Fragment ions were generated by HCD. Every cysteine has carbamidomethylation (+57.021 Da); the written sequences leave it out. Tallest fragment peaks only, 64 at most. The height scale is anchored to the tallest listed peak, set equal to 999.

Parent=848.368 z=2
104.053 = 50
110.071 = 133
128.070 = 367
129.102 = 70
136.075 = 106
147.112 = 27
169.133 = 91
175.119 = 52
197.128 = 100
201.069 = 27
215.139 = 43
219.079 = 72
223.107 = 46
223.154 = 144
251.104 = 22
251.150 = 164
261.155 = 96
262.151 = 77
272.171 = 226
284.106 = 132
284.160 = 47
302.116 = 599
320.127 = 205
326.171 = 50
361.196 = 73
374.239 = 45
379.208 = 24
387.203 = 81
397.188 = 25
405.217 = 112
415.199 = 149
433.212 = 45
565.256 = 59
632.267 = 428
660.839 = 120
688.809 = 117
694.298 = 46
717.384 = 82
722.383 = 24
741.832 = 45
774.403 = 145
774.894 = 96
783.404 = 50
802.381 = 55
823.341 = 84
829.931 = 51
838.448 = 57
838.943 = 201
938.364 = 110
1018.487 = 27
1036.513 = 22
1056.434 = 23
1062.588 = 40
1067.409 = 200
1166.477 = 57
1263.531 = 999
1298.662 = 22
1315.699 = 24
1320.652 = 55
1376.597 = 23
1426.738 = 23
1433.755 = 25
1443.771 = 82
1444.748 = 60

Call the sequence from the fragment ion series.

The precursor appears at m/z 848.368 with charge 2+; its neutral mass is 1694.721 Da.

Take water plus a proton (19.018) as the start and read the y series from the C-terminus:
y1 175.119: +156.101 = R
y2 262.151: +87.032 = S
y? 565.256: +303.105 = a stretch that the mass alone does not identify
y? 694.298: +129.042 = E
y? 823.341: +129.043 = E
y? 938.364: +115.023 = D
y? 1067.409: +129.045 = E
y? 1166.477: +99.068 = V
y? 1263.531: +97.054 = P
From the final y ion to the whole peptide (MH+): 432.20 = a stretch that the mass alone does not identify

The b series goes from the N-terminus, and its starting value is a proton (1.007):
b2 219.079: +218.072 = maybe A + M(+15.99), or M + S; order not shown
b3 320.127: +101.048 = T
b4 433.212: +113.085 = L/I

These singly charged ions give only part of the sequence: (218.072 Da)TLPVEDEE(303.105 Da)SR. I and L are not distinguished.

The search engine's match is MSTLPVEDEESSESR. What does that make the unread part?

MS accounts for the 218.072 gap (calc. 218.073).
SSE accounts for the 303.105 gap (calc. 303.107).
Calculated mass 1694.731 Da; observed 1694.721 Da.

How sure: confident
Assignments: {"104.053": "imm. M", "169.133": "int. PV-CO", "175.119": "y1", "197.128": "int. PV", "201.069": "b2-H2O", "215.139": "int. TL", "219.079": "b2", "262.151": "y2", "302.116": "b3-H2O", "320.127": "b3", "326.171": "int. PVE", "405.217": "a4", "415.199": "b4-H2O", "433.212": "b4", "565.256": "y5", "632.267": "y11²⁺", "688.809": "y12²⁺", "694.298": "y6", "823.341": "y7", "938.364": "y8", "1067.409": "y9", "1166.477": "y10", "1263.531": "y11"}